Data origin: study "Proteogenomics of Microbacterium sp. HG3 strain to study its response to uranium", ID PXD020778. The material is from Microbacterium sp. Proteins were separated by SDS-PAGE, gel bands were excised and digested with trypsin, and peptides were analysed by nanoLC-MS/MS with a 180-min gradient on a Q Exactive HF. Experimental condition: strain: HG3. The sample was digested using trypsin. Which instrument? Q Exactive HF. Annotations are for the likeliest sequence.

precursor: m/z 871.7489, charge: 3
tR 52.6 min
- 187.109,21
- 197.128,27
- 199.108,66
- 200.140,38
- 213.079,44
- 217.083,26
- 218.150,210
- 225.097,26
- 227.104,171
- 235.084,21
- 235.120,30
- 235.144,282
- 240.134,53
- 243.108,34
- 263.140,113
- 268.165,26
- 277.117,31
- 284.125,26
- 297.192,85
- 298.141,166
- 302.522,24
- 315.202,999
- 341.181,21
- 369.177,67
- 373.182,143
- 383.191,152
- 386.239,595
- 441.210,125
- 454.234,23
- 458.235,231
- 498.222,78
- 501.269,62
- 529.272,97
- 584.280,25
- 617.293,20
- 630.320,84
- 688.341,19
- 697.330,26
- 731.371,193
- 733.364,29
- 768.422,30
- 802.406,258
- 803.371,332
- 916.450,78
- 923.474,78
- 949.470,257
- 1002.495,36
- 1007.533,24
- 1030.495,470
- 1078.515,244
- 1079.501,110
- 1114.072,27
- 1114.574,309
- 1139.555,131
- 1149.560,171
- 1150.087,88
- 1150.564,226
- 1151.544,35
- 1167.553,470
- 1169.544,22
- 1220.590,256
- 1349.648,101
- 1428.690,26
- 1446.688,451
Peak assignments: 458.235 (y4); 529.272 (y5 +A); 630.320 (y6 +T); 731.371 (y7 +T); 802.406 (y8 +A); 949.470 (y9 +F); 1078.515 (y10 +E); 1149.560 (y11 +A); 1220.590 (y12 +A); 1446.688 (y14 +PE); 217.083 (b2 +SE); 373.182 (b3 +R); 688.341 (b6 +PAF); 803.371 (b7 +D); 916.450 (b8 +L); 1030.495 (b9 +N); 1167.553 (b10 +H); 584.280 (b10++); 697.330 (b12++ +PE); 441.210 (y4-NH3); 1002.495 (a9); 1139.555 (a10); 199.108 (int. PE-CO); 227.104 (int. PE); 235.120 (int. HP); 277.117 (int. EF); 284.125 (int. PGE); 298.141 (int. PEA); 369.177 (int. PEAA); 498.222 (int. PEAAE); 1150.564 (y11 13C)
Rank 1: SERPAFDLNHPEAAEFATTAPGER
Conf.: 99%
Modifications: none
Chemical formula: C113H169N33O39
Calculated monoisotopic mass: 2612.2255 Da
Precursor error: -0.3 ppm
Share of listed intensity explained: 57%
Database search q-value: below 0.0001
Neutral mass: 2612.225 Da
Residues whose order the peaks leave open: S1-E2, P4-F6, P11-E12, P21-R24
Likely interfering peptide: YVFEEFAARPRPAAPAAPVADAPAK (3+, m/z 871.46): 218.150 (y2); 263.140 (b2); 315.202 (y3); 386.239 (y4); 501.269 (y5); 768.422 (y8)